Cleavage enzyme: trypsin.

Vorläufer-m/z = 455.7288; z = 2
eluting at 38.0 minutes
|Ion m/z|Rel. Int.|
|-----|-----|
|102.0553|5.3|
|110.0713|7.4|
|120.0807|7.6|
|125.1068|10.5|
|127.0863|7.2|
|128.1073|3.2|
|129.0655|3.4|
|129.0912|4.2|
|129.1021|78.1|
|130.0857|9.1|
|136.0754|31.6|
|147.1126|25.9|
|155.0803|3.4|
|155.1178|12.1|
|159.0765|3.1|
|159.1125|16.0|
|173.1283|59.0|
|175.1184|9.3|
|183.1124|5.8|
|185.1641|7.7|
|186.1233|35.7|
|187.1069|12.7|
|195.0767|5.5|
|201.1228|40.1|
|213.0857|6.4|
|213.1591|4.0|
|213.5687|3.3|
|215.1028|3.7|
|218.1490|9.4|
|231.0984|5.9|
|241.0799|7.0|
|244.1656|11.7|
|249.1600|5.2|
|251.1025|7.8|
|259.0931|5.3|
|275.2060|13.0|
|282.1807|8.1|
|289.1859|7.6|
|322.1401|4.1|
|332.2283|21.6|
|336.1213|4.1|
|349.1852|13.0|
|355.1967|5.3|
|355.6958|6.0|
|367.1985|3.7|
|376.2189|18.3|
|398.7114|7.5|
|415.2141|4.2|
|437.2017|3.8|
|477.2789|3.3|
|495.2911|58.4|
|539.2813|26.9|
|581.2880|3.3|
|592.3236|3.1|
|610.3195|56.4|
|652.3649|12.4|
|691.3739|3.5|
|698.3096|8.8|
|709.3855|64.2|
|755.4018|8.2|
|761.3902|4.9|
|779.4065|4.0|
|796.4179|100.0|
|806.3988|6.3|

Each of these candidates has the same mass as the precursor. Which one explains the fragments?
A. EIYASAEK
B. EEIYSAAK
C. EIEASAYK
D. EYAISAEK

Option B. Matched fragment ions of the b and y series: 1 for A, 7 for B, 2 for C and 1 for D.

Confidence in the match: 99%
Ion assignments: 129.1021 is y(1)-H2O+ | 201.1228 is y(2)-NH3+ | 136.0754 is immonium Y | 539.2813 is y(5)+ | 147.1126 is y(1)+ | 376.2189 is y(4)+ | 652.3649 is y(6)+ | 218.1490 is y(2)+ | 130.0857 is y(1)-NH3+ | 289.1859 is y(3)+ | 241.0799 is b(2)-H2O+ | 231.0984 is a(2)+ | 102.0553 is a(1)+ | 259.0931 is b(2)+ | 322.1401 is int. YSA